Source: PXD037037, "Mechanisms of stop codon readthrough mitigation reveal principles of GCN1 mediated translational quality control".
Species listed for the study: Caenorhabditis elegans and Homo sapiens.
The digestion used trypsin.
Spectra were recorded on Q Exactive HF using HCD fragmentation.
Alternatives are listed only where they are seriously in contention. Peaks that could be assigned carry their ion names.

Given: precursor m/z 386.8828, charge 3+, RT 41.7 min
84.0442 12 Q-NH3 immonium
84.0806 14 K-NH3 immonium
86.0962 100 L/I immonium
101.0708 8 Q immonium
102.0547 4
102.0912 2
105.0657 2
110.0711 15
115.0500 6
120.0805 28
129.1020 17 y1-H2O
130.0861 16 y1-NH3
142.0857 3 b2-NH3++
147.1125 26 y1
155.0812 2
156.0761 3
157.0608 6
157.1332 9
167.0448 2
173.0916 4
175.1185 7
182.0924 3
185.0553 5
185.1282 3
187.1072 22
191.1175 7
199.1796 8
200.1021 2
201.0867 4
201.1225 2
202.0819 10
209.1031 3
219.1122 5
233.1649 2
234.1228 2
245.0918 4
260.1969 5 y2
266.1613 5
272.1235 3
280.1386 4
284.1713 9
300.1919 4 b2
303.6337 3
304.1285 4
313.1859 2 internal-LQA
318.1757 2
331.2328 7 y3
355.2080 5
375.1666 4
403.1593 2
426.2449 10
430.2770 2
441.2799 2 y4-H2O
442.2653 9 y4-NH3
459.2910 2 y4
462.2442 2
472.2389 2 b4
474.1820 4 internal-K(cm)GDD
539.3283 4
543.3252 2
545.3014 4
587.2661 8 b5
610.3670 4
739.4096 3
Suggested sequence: LK(cm)GDDLQAIK (75%)
Observed mass: 1157.627 Da